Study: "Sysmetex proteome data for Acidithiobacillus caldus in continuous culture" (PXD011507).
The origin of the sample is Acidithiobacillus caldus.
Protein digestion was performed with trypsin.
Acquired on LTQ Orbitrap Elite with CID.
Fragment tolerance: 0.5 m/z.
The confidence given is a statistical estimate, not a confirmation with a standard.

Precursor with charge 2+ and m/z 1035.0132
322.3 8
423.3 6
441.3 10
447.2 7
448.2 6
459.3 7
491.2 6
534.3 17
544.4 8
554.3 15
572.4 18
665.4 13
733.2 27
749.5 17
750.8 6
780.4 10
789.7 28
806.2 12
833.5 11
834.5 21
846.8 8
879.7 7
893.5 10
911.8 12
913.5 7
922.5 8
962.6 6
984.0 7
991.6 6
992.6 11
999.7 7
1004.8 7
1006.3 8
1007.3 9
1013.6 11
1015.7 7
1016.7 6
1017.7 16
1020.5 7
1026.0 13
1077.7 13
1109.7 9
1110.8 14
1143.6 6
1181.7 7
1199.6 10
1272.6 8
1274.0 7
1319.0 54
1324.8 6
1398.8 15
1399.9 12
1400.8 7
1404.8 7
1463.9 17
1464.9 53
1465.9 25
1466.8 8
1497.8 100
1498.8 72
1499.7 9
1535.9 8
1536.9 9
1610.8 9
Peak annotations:
ion	m/z
y_2+	322.3
y_4+	534.3
y_5+	665.4
y_6+	780.4
y_7+	893.5
y_9+	1143.6
y_10+	1272.6
y_13+	1497.8
y_13++	749.5
y_14+	1610.8
y_14++	806.2
b_4+	459.3
b_5+	572.4
b_10+	1013.6
b_13+	1404.8
b_14+	1535.9
b_4-H2O+	441.3
b_5-H2O+	554.3
a_5+	544.4
p-H2O++	1026.0
y_13+ isotope	1498.8
b_14+ isotope	1536.9
Proposed sequence: LMTLLPGAESYLDMPDFR
Match confidence: 0.99
Other contenders: none found
Chemical formula: C93H145N21O28S2; Calculated monoisotopic mass: 2068.0009 Da; Bonds covered: 10 of 17; Taxon: Acidithiobacillus caldus; Stretches of unproven order: L1-L4, P6-A8, P15-D16, F17-R18